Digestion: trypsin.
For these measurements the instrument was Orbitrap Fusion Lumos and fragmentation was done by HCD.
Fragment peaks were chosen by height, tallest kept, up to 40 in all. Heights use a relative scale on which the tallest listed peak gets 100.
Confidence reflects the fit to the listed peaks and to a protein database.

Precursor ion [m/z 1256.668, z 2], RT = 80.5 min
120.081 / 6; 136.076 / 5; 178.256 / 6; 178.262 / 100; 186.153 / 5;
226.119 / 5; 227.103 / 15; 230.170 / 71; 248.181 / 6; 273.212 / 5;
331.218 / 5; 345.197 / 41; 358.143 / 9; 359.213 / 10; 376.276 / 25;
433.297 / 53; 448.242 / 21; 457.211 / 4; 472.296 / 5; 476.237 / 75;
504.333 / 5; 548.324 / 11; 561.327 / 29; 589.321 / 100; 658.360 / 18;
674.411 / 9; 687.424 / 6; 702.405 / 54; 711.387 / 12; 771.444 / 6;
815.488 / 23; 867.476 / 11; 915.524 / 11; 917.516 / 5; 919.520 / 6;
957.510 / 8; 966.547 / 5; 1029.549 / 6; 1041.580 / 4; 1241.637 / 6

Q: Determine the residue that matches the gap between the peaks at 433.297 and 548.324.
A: The gap equals 115.027 and corresponds to asparagine (N) with deamidation, which has a residue mass of 115.027.

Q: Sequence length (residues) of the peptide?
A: The peptide is 19 residues long.

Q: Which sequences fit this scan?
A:
1. [+229.1629]-DMIILPEMVGSMVGVYN[+0.9840]GK[+229.1629] (near certain)

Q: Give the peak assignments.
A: imm Y 136.08; int(PE) 227.10; cleaved tag 230.17; b1+ 345.20; int(PEM) 358.14; y1+ 376.28; y2+ 433.30; a2+ 448.24; int(PEMV) 457.21; b2+ 476.24; y3+ 548.32; a3+ 561.33; b3+ 589.32; a4+ 674.41; b4+ 702.41; y4+ 711.39; b5+ 815.49; y6+ 867.48; y7+ 966.55; b7+ 1041.58; y10+ 1241.64

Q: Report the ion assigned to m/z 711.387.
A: The identity of the m/z 711.387 peak is y4+: the last 4 residues (YNGK), charge 1+.

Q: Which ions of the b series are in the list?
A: b1, b2, b3, b4, b5 and b7.

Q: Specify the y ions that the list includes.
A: y1, y2, y3, y4, y6, y7 and y10.